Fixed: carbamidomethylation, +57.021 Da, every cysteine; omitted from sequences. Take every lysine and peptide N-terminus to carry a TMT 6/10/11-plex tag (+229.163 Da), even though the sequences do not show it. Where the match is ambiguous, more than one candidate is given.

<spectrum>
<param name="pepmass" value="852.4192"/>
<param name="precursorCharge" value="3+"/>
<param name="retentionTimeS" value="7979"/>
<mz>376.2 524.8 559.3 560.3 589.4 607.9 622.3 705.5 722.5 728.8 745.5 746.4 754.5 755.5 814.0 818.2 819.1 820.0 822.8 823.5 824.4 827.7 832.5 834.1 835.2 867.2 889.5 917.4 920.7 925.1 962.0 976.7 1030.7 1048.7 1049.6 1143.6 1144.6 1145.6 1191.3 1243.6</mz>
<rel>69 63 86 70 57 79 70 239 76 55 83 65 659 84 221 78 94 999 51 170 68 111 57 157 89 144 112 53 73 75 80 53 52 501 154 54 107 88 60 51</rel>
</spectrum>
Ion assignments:
589.4,y4
832.5,y7 +GSV
889.5,y8 +G
1243.6,y11 +PQE
622.3,y11(2+)
754.5,y13(2+) +PS[Phospho]
867.2,y15(2+) +PQ
917.4,y16(2+) +T
722.5,b4
823.5,b5 +T
920.7,b6 +P
1048.7,b7 +Q
524.8,b7(2+)
834.1,b12(2+)
1191.3,b19(2+)
745.5,y13-H2O(2+)
1030.7,b7-H2O
607.9,b9-H3PO4(2+)
705.5,b10(2+) or y13-H3PO4(2+)
820.0,p-H3PO4(3+)
824.4,b5+i
1049.6,b7+i
Candidate: LHLETPQPS[Phospho]PQEGGSVDIWR - 98%
Mods: phosphorylation on S9 | Calculated monoisotopic mass: 2554.2420 Da | Cleavages seen: 9 of 19 | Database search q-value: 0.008 | Protein match: Cdc42 effector protein 2 (CDC42EP2, O14613) | Organism: Homo sapiens | Neutral mass: 2554.236 Da

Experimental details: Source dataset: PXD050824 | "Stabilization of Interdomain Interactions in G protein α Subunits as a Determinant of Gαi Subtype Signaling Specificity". Derived from Homo sapiens. Proteolysis: trypsin. Run on Orbitrap Fusion, fragmented with CID. MS2 resolution: low (0.5 m/z tolerance).